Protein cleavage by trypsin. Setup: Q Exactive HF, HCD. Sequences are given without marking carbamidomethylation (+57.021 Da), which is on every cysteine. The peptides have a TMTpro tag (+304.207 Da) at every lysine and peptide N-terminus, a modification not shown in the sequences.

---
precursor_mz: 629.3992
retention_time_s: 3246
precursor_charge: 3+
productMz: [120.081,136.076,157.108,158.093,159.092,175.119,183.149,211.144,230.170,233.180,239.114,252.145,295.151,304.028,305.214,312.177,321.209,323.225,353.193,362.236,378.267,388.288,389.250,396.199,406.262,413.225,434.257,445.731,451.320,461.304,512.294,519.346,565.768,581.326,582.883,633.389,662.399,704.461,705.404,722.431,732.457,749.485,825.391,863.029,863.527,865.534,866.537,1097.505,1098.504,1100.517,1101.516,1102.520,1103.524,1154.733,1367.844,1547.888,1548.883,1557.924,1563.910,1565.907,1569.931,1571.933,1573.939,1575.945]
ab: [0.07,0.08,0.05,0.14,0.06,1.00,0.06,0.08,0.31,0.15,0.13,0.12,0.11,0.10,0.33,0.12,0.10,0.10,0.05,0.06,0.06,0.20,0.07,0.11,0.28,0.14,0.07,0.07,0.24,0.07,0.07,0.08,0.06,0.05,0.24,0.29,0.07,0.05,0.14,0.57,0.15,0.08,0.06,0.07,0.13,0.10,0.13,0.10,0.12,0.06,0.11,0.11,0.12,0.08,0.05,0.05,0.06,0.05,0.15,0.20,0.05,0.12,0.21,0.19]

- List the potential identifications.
  TLNVKPLVTHR (confidence 0.99)

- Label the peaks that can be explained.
  157.108 is y1-H2O | 158.093 is y1-NH3 | 175.119 is y1 | 183.149 is internal PL-CO | 211.144 is internal PL | 239.114 is internal TH | 295.151 is y2-NH3 | 305.214 is whole tag | 312.177 is y2 | 378.267 is a1 | 396.199 is y3-NH3 | 406.262 is b1 | 413.225 is y3 | 512.294 is y4 | 519.346 is b2 | 582.883 is b5²⁺ | 633.389 is b3 | 704.461 is a4 | 705.404 is y6-NH3 | 722.431 is y6 | 732.457 is b4 | 1154.733 is y7 | 1367.844 is y9

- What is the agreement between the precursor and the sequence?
  Calculation gives m/z 629.3992, hence an error of 0.0 ppm.

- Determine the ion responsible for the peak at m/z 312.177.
  You are looking at y2 at m/z 312.177, which corresponds to the last 2 residues (HR), charge 1+.

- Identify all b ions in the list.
  b1, b2, b3, b4 and b5.

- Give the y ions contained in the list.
  y1, y2, y3, y4, y6, y7 and y9.